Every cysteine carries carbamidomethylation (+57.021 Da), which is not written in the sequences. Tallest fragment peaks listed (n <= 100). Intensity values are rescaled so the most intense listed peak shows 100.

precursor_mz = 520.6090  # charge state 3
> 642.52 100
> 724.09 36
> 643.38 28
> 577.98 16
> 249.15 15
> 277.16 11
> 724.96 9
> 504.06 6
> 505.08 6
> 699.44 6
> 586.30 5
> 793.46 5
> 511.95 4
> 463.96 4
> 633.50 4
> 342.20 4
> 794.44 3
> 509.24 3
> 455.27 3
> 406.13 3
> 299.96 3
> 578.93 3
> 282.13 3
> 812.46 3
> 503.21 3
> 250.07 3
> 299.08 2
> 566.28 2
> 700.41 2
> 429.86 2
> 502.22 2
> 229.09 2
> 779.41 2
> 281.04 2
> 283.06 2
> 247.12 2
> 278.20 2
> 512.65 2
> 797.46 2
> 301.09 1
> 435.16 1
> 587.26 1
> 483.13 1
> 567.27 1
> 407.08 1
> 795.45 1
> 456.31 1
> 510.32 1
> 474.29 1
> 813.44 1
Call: IYELDSYLKPYR, probability 95%
Modifications: none | Formula: C74H110N16O21 | Precursor error: +1.3 ppm | Protein's organism: Ceratopteris richardii | Measured neutral mass: 1558.805 Da
Explained peaks: y7++ 463.96, y9++ 577.98, y10++ 642.52, y11++ 724.09, b2 277.16, b3 406.13, a2 249.15

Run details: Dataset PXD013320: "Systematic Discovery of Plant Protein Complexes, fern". Source organism: Ceratopteris richardii. Sample details: run type: fraction series; material: frond extract; extract: native extract, size exclusion chromatography. Peptides were generated by digestion with trypsin. Instrument of acquisition: Orbitrap Fusion. The fragment scans are low resolution (about ±0.5 m/z).